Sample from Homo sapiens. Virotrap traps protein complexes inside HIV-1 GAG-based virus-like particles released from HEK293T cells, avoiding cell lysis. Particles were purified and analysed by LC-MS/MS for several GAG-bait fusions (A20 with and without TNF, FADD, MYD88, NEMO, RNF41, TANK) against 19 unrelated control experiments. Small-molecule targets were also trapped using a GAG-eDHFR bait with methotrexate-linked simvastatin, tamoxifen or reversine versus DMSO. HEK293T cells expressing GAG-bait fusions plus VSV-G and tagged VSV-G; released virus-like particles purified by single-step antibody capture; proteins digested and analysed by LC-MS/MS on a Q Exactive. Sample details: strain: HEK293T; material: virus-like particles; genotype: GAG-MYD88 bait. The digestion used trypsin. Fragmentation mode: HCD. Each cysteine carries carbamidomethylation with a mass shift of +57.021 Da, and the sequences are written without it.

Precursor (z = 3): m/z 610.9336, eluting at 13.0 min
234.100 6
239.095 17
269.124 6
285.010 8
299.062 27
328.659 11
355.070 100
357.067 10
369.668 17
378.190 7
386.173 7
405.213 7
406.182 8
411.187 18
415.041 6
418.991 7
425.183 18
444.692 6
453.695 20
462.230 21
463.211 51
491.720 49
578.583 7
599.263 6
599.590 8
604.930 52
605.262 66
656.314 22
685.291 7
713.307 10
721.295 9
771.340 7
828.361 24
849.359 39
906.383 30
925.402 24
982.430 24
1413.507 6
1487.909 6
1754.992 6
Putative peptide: PGGGHGSGGGQGPGDGHGSGGGK
ID confidence: 0.99
Chemical formula: C71H107N29O29
Calculated mass: 1829.7789 Da
Mass error: +0.0 ppm
Backbone bonds with an ion: 12 of 22
Protein: Insulin receptor substrate 4 (IRS4, O14654)
Organism: Homo sapiens
Order not fixed by the main ion series: S7-G10, G16-H17, S19-K23
Fragment assignments:
405.21 → y5
462.23 → y6
656.31 → y8
328.66 → y8(2+)
771.34 → y9
386.17 → y9(2+)
828.36 → y10
925.40 → y11
982.43 → y12
491.72 → y12(2+)
713.31 → y18(2+)
578.58 → y22(3+)
269.12 → b4
406.18 → b5
463.21 → b6
721.30 → b10
849.36 → b11
425.18 → b11(2+)
906.38 → b12
453.70 → b12(2+)
685.29 → b17(2+)
444.69 → b12-H2O(2+)
378.19 → a5
604.93 → prec-H2O(3+)
605.26 → prec-NH3(3+)